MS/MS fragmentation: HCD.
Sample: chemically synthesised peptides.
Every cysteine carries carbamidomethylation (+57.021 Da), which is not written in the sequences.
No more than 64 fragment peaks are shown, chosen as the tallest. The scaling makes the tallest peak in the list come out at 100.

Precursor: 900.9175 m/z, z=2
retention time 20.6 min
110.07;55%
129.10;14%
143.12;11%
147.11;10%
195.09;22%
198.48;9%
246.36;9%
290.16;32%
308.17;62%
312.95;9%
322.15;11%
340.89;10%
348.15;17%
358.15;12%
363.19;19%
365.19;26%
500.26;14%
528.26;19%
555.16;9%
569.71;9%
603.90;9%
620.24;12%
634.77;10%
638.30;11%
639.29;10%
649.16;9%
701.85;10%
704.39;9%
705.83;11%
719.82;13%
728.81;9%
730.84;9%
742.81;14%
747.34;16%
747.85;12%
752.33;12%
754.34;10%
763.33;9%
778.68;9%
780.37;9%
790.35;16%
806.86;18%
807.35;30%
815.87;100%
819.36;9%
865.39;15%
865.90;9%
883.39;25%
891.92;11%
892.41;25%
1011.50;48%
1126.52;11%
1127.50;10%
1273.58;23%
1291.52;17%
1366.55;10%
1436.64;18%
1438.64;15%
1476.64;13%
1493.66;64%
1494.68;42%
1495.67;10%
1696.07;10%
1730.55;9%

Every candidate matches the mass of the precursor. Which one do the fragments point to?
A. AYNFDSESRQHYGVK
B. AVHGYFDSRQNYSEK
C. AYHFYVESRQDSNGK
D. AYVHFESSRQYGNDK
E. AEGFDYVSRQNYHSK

Answer: B

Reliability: 0.99
Fragment annotation:
m/z 110.07: H immonium
m/z 129.10: y1-H2O
m/z 143.12: a2
m/z 147.11: y1
m/z 195.09: int. HG
m/z 290.16: b3-H2O
m/z 308.17: b3
m/z 358.15: int. HGY
m/z 363.19: y3
m/z 365.19: b4
m/z 500.26: a5
m/z 528.26: b5
m/z 638.30: b11^2
m/z 719.82: b12^2
m/z 747.34: y12^2
m/z 754.34: b13-H2O^2
m/z 763.33: b13^2
m/z 790.35: b7
m/z 806.86: y13-H2O^2
m/z 807.35: y13-NH3^2
m/z 815.87: y13^2
m/z 819.36: b14-NH3^2
m/z 865.39: y14^2
m/z 891.92: precursor-H2O^2
m/z 892.41: precursor-NH3^2
m/z 1011.50: y8
m/z 1126.52: y9
m/z 1273.58: y10
m/z 1436.64: y11
m/z 1438.64: b12
m/z 1476.64: y12-NH3
m/z 1493.66: y12